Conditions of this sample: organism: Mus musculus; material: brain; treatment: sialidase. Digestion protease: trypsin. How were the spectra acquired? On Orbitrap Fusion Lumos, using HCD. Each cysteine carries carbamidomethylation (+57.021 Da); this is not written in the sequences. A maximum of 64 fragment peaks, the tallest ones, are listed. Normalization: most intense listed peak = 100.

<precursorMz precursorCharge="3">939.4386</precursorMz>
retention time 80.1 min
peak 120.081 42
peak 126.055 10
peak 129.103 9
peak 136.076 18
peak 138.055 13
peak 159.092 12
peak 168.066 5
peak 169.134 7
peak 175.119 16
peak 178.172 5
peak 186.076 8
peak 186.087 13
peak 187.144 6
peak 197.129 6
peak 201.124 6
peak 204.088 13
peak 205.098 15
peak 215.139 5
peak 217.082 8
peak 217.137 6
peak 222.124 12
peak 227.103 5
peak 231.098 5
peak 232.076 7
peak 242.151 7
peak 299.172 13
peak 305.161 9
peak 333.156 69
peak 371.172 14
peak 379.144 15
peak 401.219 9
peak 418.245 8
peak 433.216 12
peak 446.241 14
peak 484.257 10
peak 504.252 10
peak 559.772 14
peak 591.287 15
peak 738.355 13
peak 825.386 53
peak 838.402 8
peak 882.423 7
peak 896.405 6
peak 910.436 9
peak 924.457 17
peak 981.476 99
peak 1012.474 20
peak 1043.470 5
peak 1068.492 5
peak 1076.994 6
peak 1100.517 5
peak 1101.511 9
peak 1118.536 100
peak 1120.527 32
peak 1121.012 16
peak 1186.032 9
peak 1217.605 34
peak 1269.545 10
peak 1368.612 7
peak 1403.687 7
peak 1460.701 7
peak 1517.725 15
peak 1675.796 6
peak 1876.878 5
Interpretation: FGQLMSEFGGSGTGGWVHGVSFSASGNR
Match confidence: 99%
PTMs: none
Elemental formula: C123H178N36O39S
Calculated mass: 2815.2773 Da
Bond coverage: 21 of 27
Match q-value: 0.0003
From protein: Actin-related protein 2/3 complex subunit 1A (Arpc1a, Q9R0Q6)
Taxon: Mus musculus
Neutral mass: 2815.294 Da
Peptide ends: one end was not made by the enzyme
Peak labels:
ion	m/z
y1+ +R	175.119
y4+ +SGN	433.216
y5+ +A	504.252
y6+ +S	591.287
y7+ +F	738.355
y8+ +S	825.386
y9+ +V	924.457
y10+ +G	981.476
y11+ +H	1118.536
y11++	559.772
y12+ +V	1217.605
y13+ +W	1403.687
y14+ +G	1460.701
y15+ +G	1517.725
y17+ +GT	1675.796
y17++	838.402
y19++ +GS	910.436
y20+ +G	1876.878
y21++ +F	1012.474
y22++ +E	1076.994
y24++ +MS	1186.032
b2+ +FG	205.098
b3+ +Q	333.156
b4+ +L	446.241
y11-H2O+	1100.517
y11-NH3+	1101.511
y22-NH3++	1068.492
a3+	305.161
a4+	418.245
internal GQ	186.087
internal SE	217.082
internal QL	242.151
internal GQL	299.172
imm. F	120.081
imm. W	159.092